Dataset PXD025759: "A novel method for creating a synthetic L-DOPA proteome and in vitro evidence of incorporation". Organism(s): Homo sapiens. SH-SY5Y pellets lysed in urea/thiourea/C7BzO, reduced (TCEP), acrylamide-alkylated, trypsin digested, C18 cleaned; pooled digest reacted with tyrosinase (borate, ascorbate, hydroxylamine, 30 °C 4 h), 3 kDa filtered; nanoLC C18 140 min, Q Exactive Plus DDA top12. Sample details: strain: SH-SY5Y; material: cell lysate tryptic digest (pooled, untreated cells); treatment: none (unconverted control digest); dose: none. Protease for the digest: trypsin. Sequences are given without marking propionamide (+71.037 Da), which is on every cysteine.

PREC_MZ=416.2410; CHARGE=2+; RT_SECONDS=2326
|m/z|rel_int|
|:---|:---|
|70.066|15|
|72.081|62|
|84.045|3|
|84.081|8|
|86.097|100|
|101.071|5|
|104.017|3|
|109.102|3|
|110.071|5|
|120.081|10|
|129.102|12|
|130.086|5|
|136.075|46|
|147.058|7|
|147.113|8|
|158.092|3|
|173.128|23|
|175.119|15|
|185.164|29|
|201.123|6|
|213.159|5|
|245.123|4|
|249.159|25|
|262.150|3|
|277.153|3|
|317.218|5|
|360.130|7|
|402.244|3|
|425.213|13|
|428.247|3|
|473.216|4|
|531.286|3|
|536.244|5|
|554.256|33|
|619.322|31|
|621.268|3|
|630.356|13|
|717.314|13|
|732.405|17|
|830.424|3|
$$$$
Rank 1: VLCQGLK (90%)
Modified residues: only the fixed ones
Formula: C36H66N10O10S
Calculated monoisotopic mass: 830.4684 Da
Mass error: -1.2 ppm
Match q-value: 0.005
Protein match: Ribonuclease inhibitor (RNH1, P13489)
Taxon: Homo sapiens
Neutral mass: 830.467 Da
Annotation: 86.10 = imm(L/I), 72.08 = imm(V), 619.32 = y5, 185.16 = a2, 732.41 = y6, 129.10 = y1-H2O, 147.11 = y1, 84.08 = imm(K-NH3), 360.13 = int. CQG, 317.22 = y3, 130.09 = y1-NH3, 213.16 = b2, 101.07 = imm(Q), 473.22 = int. LCQG, 428.25 = y4-NH3, 84.05 = imm(Q-NH3)